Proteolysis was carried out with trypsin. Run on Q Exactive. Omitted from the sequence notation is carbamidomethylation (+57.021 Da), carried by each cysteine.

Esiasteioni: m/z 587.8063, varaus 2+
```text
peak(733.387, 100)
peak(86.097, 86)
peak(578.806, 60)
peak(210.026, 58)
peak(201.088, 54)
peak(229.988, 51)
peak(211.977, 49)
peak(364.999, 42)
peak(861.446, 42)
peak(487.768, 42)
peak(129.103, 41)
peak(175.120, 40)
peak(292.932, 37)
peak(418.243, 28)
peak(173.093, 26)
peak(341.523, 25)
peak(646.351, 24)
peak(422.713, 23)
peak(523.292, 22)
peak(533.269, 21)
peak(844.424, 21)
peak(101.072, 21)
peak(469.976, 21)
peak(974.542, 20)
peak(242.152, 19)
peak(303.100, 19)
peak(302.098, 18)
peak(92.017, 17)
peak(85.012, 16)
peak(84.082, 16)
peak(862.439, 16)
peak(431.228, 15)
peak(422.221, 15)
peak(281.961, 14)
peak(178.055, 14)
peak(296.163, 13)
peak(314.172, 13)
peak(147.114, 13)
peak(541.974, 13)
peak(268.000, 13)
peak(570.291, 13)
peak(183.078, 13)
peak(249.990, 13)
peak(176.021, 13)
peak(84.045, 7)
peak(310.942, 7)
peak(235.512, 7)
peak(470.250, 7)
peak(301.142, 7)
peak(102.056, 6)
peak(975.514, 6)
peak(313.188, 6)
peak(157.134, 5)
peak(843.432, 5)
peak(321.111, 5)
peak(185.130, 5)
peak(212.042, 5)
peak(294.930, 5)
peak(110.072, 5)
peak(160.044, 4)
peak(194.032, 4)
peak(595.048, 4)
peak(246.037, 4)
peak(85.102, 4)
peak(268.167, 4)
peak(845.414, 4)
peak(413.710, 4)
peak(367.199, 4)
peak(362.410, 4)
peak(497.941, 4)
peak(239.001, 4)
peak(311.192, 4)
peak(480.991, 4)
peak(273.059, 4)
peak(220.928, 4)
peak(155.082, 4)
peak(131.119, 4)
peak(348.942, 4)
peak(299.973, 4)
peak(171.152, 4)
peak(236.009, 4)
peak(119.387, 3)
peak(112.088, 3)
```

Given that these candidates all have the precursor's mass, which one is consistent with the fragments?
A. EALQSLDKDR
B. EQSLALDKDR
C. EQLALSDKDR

A, that is, EALQSLDKDR.

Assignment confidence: confident, 99%
Peaks accounted for:
ion	m/z
E-H2O immonium	84.045
K-NH3 immonium	84.082
L/I immonium	86.097
Q immonium	101.072
a1+	102.056
R-NH3 immonium	112.088
internal AL-CO	157.134
a2+	173.093
y1+	175.120
b2-H2O+	183.078
internal AL	185.130
b2+	201.088
internal LQ	242.152
b3-H2O+	296.163
internal ALQ	313.188
b3+	314.172
y6++	367.199
y3+	418.243
y7-H2O++	422.221
y7-NH3++	422.713
y7++	431.228
y8++	487.768
y9++	523.292
y4+	533.269
parent-H2O++	578.806
y5+	646.351
y6+	733.387
y7-H2O+	843.432
y7-NH3+	844.424
y7+	861.446